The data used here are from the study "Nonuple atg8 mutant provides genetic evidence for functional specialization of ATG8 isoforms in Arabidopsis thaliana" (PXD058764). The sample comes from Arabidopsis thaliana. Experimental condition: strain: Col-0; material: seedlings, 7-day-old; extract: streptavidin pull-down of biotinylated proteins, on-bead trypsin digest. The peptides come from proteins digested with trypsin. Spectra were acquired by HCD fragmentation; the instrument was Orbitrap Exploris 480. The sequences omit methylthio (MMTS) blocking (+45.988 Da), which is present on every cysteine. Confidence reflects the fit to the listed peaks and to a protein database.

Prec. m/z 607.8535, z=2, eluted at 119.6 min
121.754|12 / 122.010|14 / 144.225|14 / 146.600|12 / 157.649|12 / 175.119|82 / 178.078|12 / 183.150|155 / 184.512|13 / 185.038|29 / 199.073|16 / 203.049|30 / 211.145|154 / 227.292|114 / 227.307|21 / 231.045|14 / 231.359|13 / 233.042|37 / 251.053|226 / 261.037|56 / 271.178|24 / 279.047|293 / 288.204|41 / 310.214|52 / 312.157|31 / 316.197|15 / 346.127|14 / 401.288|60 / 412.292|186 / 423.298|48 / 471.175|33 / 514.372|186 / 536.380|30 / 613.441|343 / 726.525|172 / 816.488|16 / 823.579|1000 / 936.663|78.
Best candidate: ECLPLVLIIR
P(correct): 99%
Mods: only the fixed ones
Chemical formula: C55H99N13O13S2
Theoretical neutral mass: 1213.6927 Da
Precursor error: -0.2 ppm
Matched intensity: 88%
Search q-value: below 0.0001
Precursor neutral mass: 1213.692 Da
Order taken from the database: E1-C2
Assigned peaks: 175.119 is y1, 183.150 is internal LP-CO, 211.145 is internal LP, 251.053 is a2, 261.037 is b2-H2O, 271.178 is y2-NH3, 279.047 is b2, 288.204 is y2, 310.214 is internal PLV, 401.288 is y3, 412.292 is y7²⁺, 423.298 is internal LPLV, 471.175 is b4-H2O, 514.372 is y4, 536.380 is internal PLVLI, 613.441 is y5, 726.525 is y6, 823.579 is y7, 936.663 is y8